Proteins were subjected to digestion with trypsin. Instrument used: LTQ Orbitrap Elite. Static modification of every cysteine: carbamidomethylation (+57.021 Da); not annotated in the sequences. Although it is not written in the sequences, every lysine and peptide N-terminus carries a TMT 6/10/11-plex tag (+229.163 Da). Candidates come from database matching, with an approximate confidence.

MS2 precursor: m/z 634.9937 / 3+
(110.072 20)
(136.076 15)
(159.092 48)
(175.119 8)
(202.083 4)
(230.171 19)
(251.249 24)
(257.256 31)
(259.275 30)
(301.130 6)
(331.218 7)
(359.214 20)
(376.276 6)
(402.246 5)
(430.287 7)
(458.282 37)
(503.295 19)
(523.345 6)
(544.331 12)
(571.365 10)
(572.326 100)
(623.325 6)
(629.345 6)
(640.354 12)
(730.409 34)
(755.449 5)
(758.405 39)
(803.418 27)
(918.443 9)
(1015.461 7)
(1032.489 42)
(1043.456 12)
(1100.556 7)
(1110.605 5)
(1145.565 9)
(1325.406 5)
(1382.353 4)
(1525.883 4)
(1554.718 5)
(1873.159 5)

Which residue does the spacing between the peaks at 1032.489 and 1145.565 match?
The residue mass of leucine or isoleucine (L/I) is 113.084, which matches the gap of 113.076.

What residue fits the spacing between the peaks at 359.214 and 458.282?
Gap of 99.068 observed, consistent with residue mass 99.068 for valine (V).

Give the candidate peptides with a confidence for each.
* EVNWINDYHTQVR (confidence 99%)

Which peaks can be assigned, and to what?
[(110.072, "H immonium"), (136.076, "Y immonium"), (159.092, "W immonium"), (175.119, "y1"), (230.171, "tag ion"), (301.130, "internal-NW"), (331.218, "a1"), (359.214, "b1"), (402.246, "y3"), (430.287, "a2"), (458.282, "b2"), (503.295, "y4"), (544.331, "a3"), (572.326, "b3"), (623.325, "y5-NH3"), (640.354, "y5"), (730.409, "a4"), (758.405, "b4"), (803.418, "y6"), (918.443, "y7"), (1015.461, "y8-NH3"), (1032.489, "y8"), (1100.556, "b7"), (1145.565, "y9")]